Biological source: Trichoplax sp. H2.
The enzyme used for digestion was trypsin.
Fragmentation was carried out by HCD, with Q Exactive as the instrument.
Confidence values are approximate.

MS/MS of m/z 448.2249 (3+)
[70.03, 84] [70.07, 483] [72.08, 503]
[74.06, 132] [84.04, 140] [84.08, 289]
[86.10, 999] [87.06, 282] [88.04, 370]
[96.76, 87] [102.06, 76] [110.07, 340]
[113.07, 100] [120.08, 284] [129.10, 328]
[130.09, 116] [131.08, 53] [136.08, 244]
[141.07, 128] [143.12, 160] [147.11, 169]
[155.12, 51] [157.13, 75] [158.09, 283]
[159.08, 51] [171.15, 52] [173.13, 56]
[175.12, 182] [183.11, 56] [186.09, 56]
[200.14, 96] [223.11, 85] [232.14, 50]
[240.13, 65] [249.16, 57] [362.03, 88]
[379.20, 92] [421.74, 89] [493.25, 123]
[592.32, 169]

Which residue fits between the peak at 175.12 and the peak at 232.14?
gap=57.02; residue=glycine (G); residue mass=57.02

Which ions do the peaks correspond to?
175.12  y1
232.14  y2
493.25  y4
592.32  y5
421.74  y7^2+
186.09  b2
87.06  a1
158.09  a2
131.08  internal AS-CO
141.07  internal AS-H2O
159.08  internal AS
72.08  Imm-V
86.10  Imm-L/I
110.07  Imm-H
120.08  Imm-F

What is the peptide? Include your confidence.
* NASNNHIVNFGR [0.99]

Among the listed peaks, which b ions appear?
b2.